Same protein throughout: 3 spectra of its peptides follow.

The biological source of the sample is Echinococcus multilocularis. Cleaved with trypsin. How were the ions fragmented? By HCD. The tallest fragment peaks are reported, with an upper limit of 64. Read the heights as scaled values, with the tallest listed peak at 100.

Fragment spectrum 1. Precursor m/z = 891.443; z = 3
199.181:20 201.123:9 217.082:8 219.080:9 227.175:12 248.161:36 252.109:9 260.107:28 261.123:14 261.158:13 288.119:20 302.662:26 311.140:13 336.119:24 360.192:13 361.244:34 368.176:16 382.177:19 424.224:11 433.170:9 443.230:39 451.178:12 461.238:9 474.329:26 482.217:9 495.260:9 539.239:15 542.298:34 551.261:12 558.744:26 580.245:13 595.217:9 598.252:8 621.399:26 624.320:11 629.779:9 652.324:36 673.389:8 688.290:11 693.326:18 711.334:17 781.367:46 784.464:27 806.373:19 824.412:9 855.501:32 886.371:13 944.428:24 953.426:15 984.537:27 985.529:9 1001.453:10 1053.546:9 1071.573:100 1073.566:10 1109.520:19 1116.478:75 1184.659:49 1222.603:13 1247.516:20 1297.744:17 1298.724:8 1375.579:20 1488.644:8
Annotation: 199.18 is int. LI-CO | 201.12 is int. IS | 217.08 is int. SE | 227.18 is int. LI | 248.16 is y2 | 252.11 is int. HN | 260.11 is int. MQ | 261.16 is int. FL | 288.12 is int. SEA | 311.14 is int. YF | 336.12 is int. YGD | 361.24 is y3 | 368.18 is b3 | 382.18 is b7-H2O^2 | 424.22 is int. YFL | 474.33 is y4 | 482.22 is b4 | 495.26 is int. AYFL | 539.24 is b5 | 558.74 is b10^2 | 621.40 is y5 | 652.32 is b6 | 688.29 is b12^2 | 781.37 is b7 | 784.46 is y6 | 855.50 is y7 | 944.43 is b8 | 984.54 is y8 | 1001.45 is b9 | 1071.57 is y9 | 1116.48 is b10 | 1184.66 is y10 | 1247.52 is b11 | 1297.74 is y11 | 1375.58 is b12
Best hit: MVHNGIEYGDMQLISEAYFLLTK
Match confidence: 99%
Competing matches: nothing close

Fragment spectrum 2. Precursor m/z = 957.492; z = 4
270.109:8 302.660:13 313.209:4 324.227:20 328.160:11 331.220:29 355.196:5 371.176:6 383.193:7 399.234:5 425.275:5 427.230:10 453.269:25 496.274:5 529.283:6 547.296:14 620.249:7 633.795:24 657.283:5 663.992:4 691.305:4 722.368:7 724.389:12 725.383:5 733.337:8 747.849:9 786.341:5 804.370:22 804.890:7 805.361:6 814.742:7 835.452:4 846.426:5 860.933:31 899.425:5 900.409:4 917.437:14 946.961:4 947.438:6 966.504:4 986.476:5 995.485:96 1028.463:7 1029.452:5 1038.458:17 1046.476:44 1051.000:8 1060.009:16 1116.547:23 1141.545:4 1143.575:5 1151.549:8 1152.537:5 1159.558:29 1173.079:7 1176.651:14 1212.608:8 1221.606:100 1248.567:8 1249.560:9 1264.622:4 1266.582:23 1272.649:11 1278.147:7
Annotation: 270.11 is int. PGD | 313.21 is y2-H2O | 324.23 is int. LIP | 328.16 is b4 | 331.22 is y2 | 383.19 is int. PGDI | 399.23 is a5 | 427.23 is b5 | 453.27 is int. PLLE | 496.27 is int. PGDII | 529.28 is y4-H2O | 547.30 is y4 | 633.80 is y12^2 | 657.28 is b7 | 663.99 is y19^3 | 691.31 is y13^2 | 747.85 is y14^2 | 786.34 is b8-H2O | 814.74 is y23^3 | 860.93 is y16^2 | 899.43 is b9-H2O | 900.41 is b9-NH3 | 917.44 is b9 | 946.96 is y18^2 | 986.48 is y19-H2O^2 | 995.49 is y19^2 | 1028.46 is b10-H2O | 1029.45 is b10-NH3 | 1046.48 is b10 | 1051.00 is y20-H2O^2 | 1060.01 is y20^2 | 1116.55 is y21^2 | 1141.55 is b11-H2O | 1152.54 is y10 | 1159.56 is b11 | 1173.08 is y22^2 | 1212.61 is y23-H2O^2 | 1221.61 is y23^2 | 1248.57 is y12-H2O | 1249.56 is y12-NH3 | 1266.58 is y12 | 1272.65 is b12 | 1278.15 is y24^2
Best hit: AGQAVDDFIEILIPLLEPGDIIIDGGNSAFADTDRR
Match confidence: 99%
Competing matches: nothing close

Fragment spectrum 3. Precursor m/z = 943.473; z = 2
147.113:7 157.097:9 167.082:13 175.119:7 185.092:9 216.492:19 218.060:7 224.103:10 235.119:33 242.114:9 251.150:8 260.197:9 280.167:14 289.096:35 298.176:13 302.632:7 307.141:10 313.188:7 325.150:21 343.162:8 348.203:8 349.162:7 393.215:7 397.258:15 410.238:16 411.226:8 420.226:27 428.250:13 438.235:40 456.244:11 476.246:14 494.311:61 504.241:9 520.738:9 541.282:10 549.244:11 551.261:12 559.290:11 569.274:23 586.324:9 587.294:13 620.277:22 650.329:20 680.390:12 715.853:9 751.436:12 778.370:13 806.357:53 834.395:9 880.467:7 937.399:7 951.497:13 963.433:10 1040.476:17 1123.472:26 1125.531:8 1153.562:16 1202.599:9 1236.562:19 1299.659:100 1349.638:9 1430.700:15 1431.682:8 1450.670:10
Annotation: 147.11 is y1 | 157.10 is int. PS-CO | 167.08 is int. PS-H2O | 185.09 is int. PS | 224.10 is int. GPS-H2O | 235.12 is int. PH | 242.11 is int. GPS | 251.15 is int. HI | 260.20 is y2 | 280.17 is int. PSL-H2O | 298.18 is int. PSL | 325.15 is b4-H2O | 343.16 is b4 | 348.20 is int. PHI | 349.16 is int. PGGH | 397.26 is y3 | 428.25 is a5 | 438.24 is b5-H2O | 456.24 is b5 | 494.31 is y4 | 549.24 is int. PGGHAE | 559.29 is a6 | 569.27 is b6-H2O | 587.29 is b6 | 650.33 is y12^2 | 680.39 is y5 | 715.85 is y13^2 | 751.44 is y6 | 880.47 is y7 | 951.50 is y8 | 1202.60 is y11 | 1299.66 is y12 | 1430.70 is y13
Best hit: TGPSLMPGGHAEAWPHIK
Match confidence: 99%
Competing matches: nothing close
Likely interfering peptide: C[Carbamidomethyl]GAFTLIC[Carbamidomethyl]ESKDEAER/2 at m/z 943.42, with 175.12 is y1 | 218.06 is b2 | 289.10 is b3 | 504.24 is y4 | 834.40 is y7 | 963.43 is y8 | 1123.47 is y9 | 1349.64 is y11

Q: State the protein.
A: 6-phosphogluconate dehydrogenase, decarboxylating (EmuJ_000846400, A0A068Y8L0).

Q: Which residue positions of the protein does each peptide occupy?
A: AGQAVDDFIEILIPLLEPGDIIIDGGNSAFADTDRR (79-114), TGPSLMPGGHAEAWPHIK (139-156), MVHNGIEYGDMQLISEAYFLLTK (187-209).

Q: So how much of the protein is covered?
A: Covered residues: 77/493 (16%).